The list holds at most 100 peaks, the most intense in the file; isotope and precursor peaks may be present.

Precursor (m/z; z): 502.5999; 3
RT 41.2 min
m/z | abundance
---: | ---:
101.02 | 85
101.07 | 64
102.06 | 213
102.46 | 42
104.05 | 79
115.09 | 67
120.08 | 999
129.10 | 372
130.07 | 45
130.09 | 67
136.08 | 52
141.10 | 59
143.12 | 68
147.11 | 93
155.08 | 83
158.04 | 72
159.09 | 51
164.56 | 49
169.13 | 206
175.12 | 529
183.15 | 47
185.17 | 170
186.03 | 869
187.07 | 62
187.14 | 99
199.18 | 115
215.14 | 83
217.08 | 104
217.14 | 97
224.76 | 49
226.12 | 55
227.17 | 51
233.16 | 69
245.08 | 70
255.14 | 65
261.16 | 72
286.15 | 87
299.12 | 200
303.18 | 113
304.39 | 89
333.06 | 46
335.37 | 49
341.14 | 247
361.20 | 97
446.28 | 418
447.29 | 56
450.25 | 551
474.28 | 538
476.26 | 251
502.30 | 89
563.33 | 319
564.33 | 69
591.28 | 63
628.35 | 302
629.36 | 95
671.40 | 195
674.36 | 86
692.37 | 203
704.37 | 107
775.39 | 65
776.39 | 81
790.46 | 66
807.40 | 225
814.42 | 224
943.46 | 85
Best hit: RFGLPGADELFQR
Probability correct: 99%
Modified residues: none
Molecular formula: C68H104N20O19
Mass error: -0.5 ppm
Bonds covered: 9 of 12
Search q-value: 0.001
Source protein: Clathrin heavy chain (PCOR1329_LOCUS22680, A0ABN9RQ16)
Protein positions: 372-384
Neutral mass: 1504.778 Da
Peaks accounted for:
101.07 Imm-Q
102.06 Imm-E
120.08 Imm-F
155.08 int(PG)
175.12 y1
187.07 int(AD)
217.08 int(DE-CO)
226.12 int(PGA)
233.16 int(LF-CO)
245.08 int(DE)
261.16 int(LF)
286.15 y2-NH3
303.18 y2
341.14 int(PGAD)
361.20 b3
446.28 a4
447.29 a4 iso1
450.25 y3
474.28 b4
563.33 y4
564.33 y4 iso1
628.35 b6
629.36 b6 iso1
674.36 y5-H2O
692.37 y5
807.40 y6
814.42 b8
943.46 b9

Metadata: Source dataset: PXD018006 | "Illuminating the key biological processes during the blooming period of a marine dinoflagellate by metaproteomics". The biological material was derived from Prorocentrum donghaiense. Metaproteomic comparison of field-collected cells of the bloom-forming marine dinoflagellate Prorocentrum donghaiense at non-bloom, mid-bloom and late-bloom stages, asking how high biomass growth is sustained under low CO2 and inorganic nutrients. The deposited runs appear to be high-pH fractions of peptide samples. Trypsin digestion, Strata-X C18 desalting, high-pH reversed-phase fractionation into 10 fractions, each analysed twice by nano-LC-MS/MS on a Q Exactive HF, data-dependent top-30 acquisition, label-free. The proteins were cleaved with trypsin. The mass spectrometer used was Q Exactive HF, with HCD as the fragmentation method.